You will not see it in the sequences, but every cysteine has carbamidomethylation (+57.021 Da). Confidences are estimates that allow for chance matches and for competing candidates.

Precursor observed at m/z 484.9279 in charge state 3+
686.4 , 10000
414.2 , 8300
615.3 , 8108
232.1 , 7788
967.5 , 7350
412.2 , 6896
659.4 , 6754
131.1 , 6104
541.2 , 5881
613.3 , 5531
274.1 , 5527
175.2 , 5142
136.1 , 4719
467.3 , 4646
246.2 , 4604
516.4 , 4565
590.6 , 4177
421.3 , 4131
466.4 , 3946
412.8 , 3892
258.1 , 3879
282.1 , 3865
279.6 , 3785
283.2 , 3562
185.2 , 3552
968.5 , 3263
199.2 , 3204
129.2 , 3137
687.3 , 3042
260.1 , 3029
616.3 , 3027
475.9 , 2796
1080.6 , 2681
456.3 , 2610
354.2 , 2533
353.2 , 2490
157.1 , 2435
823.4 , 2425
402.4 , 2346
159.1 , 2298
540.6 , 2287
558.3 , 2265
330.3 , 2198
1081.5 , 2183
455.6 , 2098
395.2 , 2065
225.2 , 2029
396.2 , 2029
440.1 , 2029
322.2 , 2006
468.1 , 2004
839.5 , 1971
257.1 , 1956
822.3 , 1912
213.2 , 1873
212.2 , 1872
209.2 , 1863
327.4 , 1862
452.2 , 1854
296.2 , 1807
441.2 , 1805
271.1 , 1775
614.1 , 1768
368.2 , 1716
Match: LCVIGSHAVNGVAR (very strong, 99%)
Mods: only the fixed ones
Chemical formula: C61H105N21O18S
Precursor error: -3.3 ppm
Cleavage: one end was not made by the enzyme
Residues whose order the peaks leave open: L1-C2, G11-V12
Assignments: [(157.1, "y1-H2O"), (175.2, "y1"), (246.2, "y2"), (274.1, "b2"), (402.4, "y4"), (412.2, "y8++"), (455.6, "y9++"), (516.4, "y5"), (541.2, "y11++"), (590.6, "y12++"), (615.3, "y6"), (616.3, "y6 iso1"), (686.4, "y7"), (687.3, "y7 iso1"), (823.4, "y8"), (967.5, "y10"), (968.5, "y10 iso1"), (1080.6, "y11"), (1081.5, "y11 iso1")]

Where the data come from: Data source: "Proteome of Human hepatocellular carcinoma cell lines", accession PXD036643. Sampled organism(s): Homo sapiens. Conditions of this sample: run type: fraction series; strain: HCCLM3; material: cultured cells; health: hepatocellular carcinoma; medium: DMEM with 10% fetal bovine serum; extract: whole-cell lysate tryptic peptides, high-pH reversed-phase fractionated; fraction: 6. The peptides come from proteins digested with trypsin. Tandem mass spectra were obtained on Q Exactive HF by means of HCD fragmentation. The fragment scans are low resolution (about ±0.5 m/z).